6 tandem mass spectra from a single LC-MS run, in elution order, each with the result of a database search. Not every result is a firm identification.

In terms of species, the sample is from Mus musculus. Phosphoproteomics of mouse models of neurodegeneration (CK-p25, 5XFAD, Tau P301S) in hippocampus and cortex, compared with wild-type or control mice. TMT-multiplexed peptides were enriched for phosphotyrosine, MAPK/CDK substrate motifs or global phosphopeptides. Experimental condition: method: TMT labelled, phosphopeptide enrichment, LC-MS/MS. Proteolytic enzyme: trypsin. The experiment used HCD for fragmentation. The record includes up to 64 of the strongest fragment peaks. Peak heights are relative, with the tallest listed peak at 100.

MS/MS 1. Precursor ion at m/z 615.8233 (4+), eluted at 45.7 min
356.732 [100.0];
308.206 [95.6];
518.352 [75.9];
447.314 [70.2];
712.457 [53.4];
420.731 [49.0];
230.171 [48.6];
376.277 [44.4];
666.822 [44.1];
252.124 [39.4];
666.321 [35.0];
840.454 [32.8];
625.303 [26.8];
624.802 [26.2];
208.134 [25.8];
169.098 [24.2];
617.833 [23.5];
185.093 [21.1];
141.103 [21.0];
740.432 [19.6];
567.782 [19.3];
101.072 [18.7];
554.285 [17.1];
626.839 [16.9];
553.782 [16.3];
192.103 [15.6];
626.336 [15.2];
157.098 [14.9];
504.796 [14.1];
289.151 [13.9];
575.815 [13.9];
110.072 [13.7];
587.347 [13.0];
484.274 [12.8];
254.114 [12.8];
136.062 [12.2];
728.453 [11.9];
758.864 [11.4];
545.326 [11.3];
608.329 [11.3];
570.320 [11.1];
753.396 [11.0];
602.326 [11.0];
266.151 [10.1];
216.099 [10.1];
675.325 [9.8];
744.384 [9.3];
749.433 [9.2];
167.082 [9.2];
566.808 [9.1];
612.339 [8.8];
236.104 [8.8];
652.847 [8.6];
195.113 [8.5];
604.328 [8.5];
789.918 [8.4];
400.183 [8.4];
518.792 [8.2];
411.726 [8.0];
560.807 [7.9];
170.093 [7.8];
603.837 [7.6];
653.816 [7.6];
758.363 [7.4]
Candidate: (+229.16)-NSRPSS(+79.97)PVNTPSSQPPAAK(+229.16) - 0.80; alternatively (+229.16)-NSRPS(+79.97)SPVNTPSSQPPAAK(+229.16) - 0.20
Identified fragments, taking the likeliest candidate: 101.072 [imm. Q] | 141.103 [internal-PA-28] | 157.098 [internal-PS-28] | 167.082 [internal-PS-18] | 169.098 [internal-PA] | 185.093 [internal-PS] | 195.113 [internal-PP] | 216.099 [internal-NT] | 230.171 [whole tag] | 266.151 [internal-PPA] | 308.206 [y4^2+] | 356.732 [y5^2+] | 376.277 [y1] | 400.183 [internal-NTPS] | 420.731 [b6-98^2+] | 447.314 [y2] | 518.352 [y3] | 518.792 [b8-98^2+] | 567.782 [b8^2+] | 570.320 [b3-17] | 575.815 [b9-98^2+] | 587.347 [b3] | 624.802 [b9^2+] | 625.303 [b9^2+ iso1] | 626.336 [b10-98^2+] | 626.839 [b10-98^2+ iso1] | 666.321 [b10-18^2+] | 666.822 [b10-18^2+ iso1] | 675.325 [b10^2+] | 712.457 [y5] | 758.363 [b12-18^2+] | 758.864 [b12-18^2+ iso1] | 840.454 [b6-98]

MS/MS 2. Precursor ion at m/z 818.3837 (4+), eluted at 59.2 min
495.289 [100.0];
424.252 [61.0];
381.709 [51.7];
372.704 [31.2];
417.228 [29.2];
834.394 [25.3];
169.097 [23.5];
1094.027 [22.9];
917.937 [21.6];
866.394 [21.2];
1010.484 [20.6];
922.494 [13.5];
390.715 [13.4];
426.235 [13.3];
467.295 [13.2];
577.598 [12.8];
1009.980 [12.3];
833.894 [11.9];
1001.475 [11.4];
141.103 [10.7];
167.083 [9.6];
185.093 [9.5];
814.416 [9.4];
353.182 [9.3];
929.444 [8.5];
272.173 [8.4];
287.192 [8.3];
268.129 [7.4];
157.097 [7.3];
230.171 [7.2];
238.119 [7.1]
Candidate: (+229.16)-GHAPSTAAPAPS(+79.97)PAPM(+15.99)SSSVQSDEERQPR - 0.35; alternatively (+229.16)-GHAPSTAAPAPSPAPM(+15.99)SSSVQS(+79.97)DEERQPR - 0.15; alternatively (+229.16)-GHAPSTAAPAPSPAPM(+15.99)S(+79.97)SSVQSDEERQPR - 0.10; alternatively (+229.16)-GHAPSTAAPAPSPAPM(+15.99)SSS(+79.97)VQSDEERQPR - 0.10; alternatively other - 0.30
Identified fragments, taking the likeliest candidate: 141.103 [internal-AP-28] | 157.097 [internal-PS-28] | 167.083 [internal-PS-18] | 169.097 [internal-AP] | 185.093 [internal-PS] | 230.171 [whole tag] | 272.173 [y2] | 287.192 [b1] | 381.709 [b6-18^2+] | 390.715 [b6^2+] | 417.228 [b7-18^2+] | 424.252 [b2] | 426.235 [b7^2+] | 467.295 [a3] | 495.289 [b3] | 814.416 [y6] | 866.394 [y15-17^2+] | 922.494 [b8] | 929.444 [y7]

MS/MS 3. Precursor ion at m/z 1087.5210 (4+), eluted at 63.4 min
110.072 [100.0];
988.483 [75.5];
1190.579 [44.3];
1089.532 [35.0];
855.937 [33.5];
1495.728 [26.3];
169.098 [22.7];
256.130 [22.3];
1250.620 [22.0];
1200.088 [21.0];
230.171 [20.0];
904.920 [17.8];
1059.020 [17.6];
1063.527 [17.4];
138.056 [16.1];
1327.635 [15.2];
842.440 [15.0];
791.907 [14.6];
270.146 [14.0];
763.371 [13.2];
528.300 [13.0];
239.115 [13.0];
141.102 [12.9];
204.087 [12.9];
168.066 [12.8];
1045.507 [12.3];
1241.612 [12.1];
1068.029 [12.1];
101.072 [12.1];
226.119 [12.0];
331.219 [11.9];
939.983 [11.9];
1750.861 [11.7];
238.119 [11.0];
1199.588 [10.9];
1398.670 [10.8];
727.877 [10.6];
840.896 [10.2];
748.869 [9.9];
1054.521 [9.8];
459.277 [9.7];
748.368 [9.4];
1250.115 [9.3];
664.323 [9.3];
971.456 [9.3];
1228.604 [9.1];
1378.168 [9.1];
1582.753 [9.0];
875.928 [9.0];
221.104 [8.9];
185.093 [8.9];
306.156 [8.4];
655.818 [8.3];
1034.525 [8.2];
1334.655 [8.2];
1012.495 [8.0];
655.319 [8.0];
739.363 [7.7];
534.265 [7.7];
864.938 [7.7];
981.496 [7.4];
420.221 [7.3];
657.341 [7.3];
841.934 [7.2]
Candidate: (+229.16)-TQS(+79.97)EESRPQSLQQPATSTTETPASPAHTTPQTQNTSGR - 0.90
Chemical formula: C171[13C]4H286N54[15N]O72P
Identified fragments: 101.072 [imm. Q] | 110.072 [imm. H] | 141.102 [internal-PA-28] | 169.098 [internal-PA] | 185.093 [internal-SP] | 221.104 [internal-HT-18] | 226.119 [internal-PQ] | 230.171 [whole tag] | 238.119 [internal-PAS-18] | 239.115 [internal-HT] | 256.130 [internal-PAS] | 270.146 [internal-PAT] | 306.156 [internal-PAH] | 331.219 [b1] | 420.221 [y4] | 459.277 [b2] | 528.300 [b3-98] | 534.265 [y5] | 655.319 [y12-18^2+] | 655.818 [y12-18^2+ iso1] | 657.341 [b4-98] | 664.323 [y12^2+] | 727.877 [b11-98^2+] | 739.363 [y14-18^2+] | 748.368 [y14^2+] | 748.869 [y14^2+ iso1] | 763.371 [y7] | 791.907 [b12-98^2+] | 840.896 [b12^2+] | 855.937 [b13-98^2+] | 875.928 [y17^2+] | 904.920 [b13^2+] | 939.983 [b15-98^2+] | 971.456 [y9-17] | 988.483 [y9] | 1089.532 [y10] | 1190.579 [y11] | 1199.588 [b20-98^2+] | 1200.088 [b20-98^2+ iso1] | 1250.115 [b21-98^2+] | 1250.620 [b21-98^2+ iso1] | 1327.635 [y12] | 1398.670 [y13] | 1495.728 [y14] | 1582.753 [y15] | 1750.861 [y17]

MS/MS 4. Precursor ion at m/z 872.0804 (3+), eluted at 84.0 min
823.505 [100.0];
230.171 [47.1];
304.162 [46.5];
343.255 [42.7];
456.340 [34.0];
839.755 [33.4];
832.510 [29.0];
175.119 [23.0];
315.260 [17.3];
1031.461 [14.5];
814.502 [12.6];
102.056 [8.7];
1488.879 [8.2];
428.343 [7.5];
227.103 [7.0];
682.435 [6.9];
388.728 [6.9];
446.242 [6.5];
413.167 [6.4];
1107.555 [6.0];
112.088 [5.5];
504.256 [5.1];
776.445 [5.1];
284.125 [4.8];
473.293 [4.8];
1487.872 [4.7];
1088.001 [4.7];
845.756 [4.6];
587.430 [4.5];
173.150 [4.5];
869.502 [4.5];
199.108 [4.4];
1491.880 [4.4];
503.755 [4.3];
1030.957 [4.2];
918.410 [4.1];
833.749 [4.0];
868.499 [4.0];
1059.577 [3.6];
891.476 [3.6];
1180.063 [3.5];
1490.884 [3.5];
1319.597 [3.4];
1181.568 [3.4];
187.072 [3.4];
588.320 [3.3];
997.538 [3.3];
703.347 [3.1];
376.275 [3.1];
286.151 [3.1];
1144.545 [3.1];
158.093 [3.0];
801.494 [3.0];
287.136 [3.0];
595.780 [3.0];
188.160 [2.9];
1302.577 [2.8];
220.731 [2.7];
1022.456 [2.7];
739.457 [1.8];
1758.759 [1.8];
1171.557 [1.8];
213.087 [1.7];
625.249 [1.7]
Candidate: (+229.16)-LLPEGEETVES(+79.97)DDDK(+229.16)DER - 0.95
Chemical formula: C100[13C]8H175N24[15N]2O46P
Identified fragments: 102.056 [imm. E] | 112.088 [imm. R-17] | 158.093 [y1-17] | 175.119 [y1] | 230.171 [whole tag] | 284.125 [internal-PEG] | 286.151 [y2-18] | 287.136 [y2-17] | 304.162 [y2] | 315.260 [a1] | 343.255 [b1] | 388.728 [y4^2+] | 413.167 [internal-PEGE] | 428.343 [a2] | 446.242 [y5^2+] | 456.340 [b2] | 503.755 [y6^2+] | 504.256 [y6^2+ iso1] | 588.320 [internal-DDK(+229.16)] | 595.780 [y8-98^2+] | 682.435 [b4] | 703.347 [internal-DDDK(+229.16)] | 739.457 [b5] | 776.445 [y4] | 868.499 [b6] | 891.476 [y5] | 997.538 [b7] | 1030.957 [y16-98^2+] | 1319.597 [y9-98]

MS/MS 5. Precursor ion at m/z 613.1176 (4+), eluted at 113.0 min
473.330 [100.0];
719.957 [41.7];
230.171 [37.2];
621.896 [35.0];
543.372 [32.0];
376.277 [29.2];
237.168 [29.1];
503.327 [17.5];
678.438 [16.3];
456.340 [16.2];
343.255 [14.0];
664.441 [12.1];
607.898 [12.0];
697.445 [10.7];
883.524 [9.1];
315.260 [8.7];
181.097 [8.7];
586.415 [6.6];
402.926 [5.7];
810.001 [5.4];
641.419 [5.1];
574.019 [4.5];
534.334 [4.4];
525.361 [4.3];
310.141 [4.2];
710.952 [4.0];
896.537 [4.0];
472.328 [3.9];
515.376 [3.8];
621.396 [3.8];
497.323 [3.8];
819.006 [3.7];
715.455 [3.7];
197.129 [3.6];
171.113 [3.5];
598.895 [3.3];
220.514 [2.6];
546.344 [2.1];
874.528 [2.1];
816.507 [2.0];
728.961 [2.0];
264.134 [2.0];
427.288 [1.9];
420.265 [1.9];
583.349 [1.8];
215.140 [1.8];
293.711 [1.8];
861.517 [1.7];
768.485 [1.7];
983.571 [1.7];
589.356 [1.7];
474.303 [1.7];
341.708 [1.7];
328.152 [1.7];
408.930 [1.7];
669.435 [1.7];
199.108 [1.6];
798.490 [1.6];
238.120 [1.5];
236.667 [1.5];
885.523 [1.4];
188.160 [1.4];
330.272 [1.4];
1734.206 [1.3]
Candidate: (+229.16)-LLSPGTSK(+229.16)IT(+79.97)PTELPK(+229.16) - 0.99
Chemical formula: C100[13C]12H193N21[15N]3O33P
Identified fragments: 171.113 [internal-PT-28] | 181.097 [internal-PT-18] | 199.108 [internal-PT] | 230.171 [whole tag] | 237.168 [y2^2+] | 293.711 [y3^2+] | 310.141 [internal-PTE-18] | 315.260 [a1] | 328.152 [internal-PTE] | 343.255 [b1] | 376.277 [y1] | 456.340 [b2] | 473.330 [y2] | 515.376 [a3] | 525.361 [b3-18] | 543.372 [b3] | 546.344 [internal-TSK(+229.16)] | 586.415 [y3] | 621.896 [b8^2+] | 669.435 [b9-18^2+] | 678.438 [b9^2+] | 697.445 [b5] | 715.455 [y4] | 719.957 [b10-98^2+] | 768.485 [b11-98^2+] | 798.490 [b6] | 816.507 [y5] | 819.006 [b12-98^2+] | 883.524 [b13-98^2+] | 885.523 [b7] | 896.537 [y6-17]

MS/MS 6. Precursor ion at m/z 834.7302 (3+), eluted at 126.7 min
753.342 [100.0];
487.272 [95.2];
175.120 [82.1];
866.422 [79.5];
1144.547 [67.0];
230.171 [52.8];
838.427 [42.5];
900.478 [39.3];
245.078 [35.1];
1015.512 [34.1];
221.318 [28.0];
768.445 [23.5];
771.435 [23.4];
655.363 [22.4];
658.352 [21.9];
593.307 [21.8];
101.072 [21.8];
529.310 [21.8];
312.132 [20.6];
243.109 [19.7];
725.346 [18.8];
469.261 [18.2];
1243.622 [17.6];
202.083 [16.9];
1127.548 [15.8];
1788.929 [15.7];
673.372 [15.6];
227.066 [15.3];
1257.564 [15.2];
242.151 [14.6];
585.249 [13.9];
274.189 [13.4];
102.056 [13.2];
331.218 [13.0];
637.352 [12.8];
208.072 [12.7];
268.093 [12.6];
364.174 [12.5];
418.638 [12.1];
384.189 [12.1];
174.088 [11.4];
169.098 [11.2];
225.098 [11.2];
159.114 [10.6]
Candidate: (+229.16)-TSS(+79.97)PAIQNSVEDELEM(+15.99)ATVR - 0.65; alternatively (+229.16)-TS(+79.97)SPAIQNSVEDELEM(+15.99)ATVR - 0.25
Identified fragments, taking the likeliest candidate: 101.072 [imm. Q] | 102.056 [imm. E] | 175.120 [y1] | 230.171 [whole tag] | 274.189 [y2] | 331.218 [b1] | 487.272 [b3-98] | 529.310 [y5-64] | 585.249 [b3] | 593.307 [y5] | 655.363 [b5-98] | 658.352 [y6-64] | 725.346 [a5] | 753.342 [b5] | 768.445 [b6-98] | 771.435 [y7-64] | 838.427 [a6] | 866.422 [b6] | 900.478 [y8-64] | 1015.512 [y9-64] | 1144.547 [y10-64] | 1243.622 [y11-64]